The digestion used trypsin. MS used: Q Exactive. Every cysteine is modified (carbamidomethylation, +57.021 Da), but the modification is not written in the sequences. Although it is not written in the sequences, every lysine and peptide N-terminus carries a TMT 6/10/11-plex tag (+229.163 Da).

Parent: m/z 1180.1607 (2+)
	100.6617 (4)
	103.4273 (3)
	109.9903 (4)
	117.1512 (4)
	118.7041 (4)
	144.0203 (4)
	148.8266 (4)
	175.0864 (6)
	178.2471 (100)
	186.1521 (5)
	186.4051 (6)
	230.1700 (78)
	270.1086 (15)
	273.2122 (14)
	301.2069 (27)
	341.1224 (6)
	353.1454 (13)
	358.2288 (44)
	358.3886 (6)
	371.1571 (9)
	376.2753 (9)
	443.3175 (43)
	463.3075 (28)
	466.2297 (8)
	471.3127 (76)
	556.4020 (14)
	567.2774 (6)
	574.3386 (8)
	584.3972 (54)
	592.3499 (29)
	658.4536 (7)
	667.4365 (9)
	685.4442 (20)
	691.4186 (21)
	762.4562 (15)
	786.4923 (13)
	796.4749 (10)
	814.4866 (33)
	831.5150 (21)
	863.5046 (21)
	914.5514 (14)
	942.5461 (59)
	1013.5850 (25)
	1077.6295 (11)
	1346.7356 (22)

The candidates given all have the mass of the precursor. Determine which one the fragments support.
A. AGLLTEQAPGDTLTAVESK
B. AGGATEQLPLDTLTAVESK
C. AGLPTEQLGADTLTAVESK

The peptide is AGLLTEQAPGDTLTAVESK (A). The counts of b and y ions that match are 16 for A, 9 for B and 10 for C.

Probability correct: 99%
Assignments: cleaved tag = 230.1700, int PGD = 270.1086, a1+ = 273.2122, b1+ = 301.2069, b2+ = 358.2288, int PGDT = 371.1571, y1+ = 376.2753, a3+ = 443.3175, y2+ = 463.3075, b3+ = 471.3127, a4+ = 556.4020, y3-H2O+ = 574.3386, b4+ = 584.3972, y3+ = 592.3499, b5-H2O+ = 667.4365, b5+ = 685.4442, y4+ = 691.4186, y5+ = 762.4562, a6+ = 786.4923, b6-H2O+ = 796.4749, b6+ = 814.4866, y6+ = 863.5046, a7+ = 914.5514, b7+ = 942.5461, b8+ = 1013.5850, y8+ = 1077.6295, y11+ = 1346.7356